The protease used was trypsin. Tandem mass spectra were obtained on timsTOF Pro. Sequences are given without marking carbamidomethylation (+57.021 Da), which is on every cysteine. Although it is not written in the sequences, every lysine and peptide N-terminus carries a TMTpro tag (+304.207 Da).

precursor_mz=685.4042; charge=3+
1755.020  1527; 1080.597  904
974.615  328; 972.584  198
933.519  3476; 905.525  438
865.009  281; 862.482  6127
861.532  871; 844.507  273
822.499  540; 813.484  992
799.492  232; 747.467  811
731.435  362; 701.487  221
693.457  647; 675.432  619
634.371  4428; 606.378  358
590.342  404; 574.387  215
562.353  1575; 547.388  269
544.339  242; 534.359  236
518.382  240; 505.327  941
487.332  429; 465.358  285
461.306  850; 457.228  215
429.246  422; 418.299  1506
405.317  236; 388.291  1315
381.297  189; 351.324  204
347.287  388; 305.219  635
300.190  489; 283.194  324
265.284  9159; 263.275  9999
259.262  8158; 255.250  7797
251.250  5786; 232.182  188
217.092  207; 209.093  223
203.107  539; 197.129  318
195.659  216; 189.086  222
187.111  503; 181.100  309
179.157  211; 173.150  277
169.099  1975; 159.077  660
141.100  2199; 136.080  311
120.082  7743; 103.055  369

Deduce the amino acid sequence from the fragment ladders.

In neutral form, the 3+ precursor at m/z 685.4042 has a mass of 2053.191 Da.

y-ion series, C-terminus onward, starting at 19.018 (water plus a proton):
y? 300.190: +281.172 = an unresolved gap
y? 861.532: +561.342 = a gap that fits E + K(+304.21) (order open)
y? 974.615: +113.083 = L/I
Last y ion to MH+: 1079.58 = an unresolved gap

With a proton (1.007) as the starting point, the b ladder from the N-terminus reads:
b1 418.299: +417.292 = L/I with the terminal +304.21
b2 505.327: +87.028 = S
b3 634.371: +129.044 = E
b4 747.467: +113.096 = L/I
b5 862.482: +115.015 = D
b6 933.519: +71.037 = A
b7 1080.597: +147.078 = F
b? 1755.020: +674.423 = an unresolved gap
Remainder from the last b ion to MH+ minus water: 281.17 = an unresolved gap

Partial sequence: LSELDAFL<gap 561.342><gap 281.172>. Leu and Ile weigh the same, so both are written L.

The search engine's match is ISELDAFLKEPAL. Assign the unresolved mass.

561.342 Da is K(+304.21)E, whose residues add up to 561.345.
281.172 Da is PAL, whose residues add up to 281.174.
Whole peptide: calculated 2053.196 Da, measured 2053.191.

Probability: 99%
Labelled peaks: 120.08 imm. F, 862.48 b5, 634.37 b3, 933.52 b6, 1755.02 b10, 418.30 b1, 813.48 b9^2+, 505.33 b2, 1080.60 b7, 861.53 y5, 747.47 b4, 693.46 internal-FLK, 675.43 internal-LKE, 822.50 internal-FLKE, 300.19 y3, 905.53 a6, 606.38 a3, 974.62 y6, 844.51 y5-17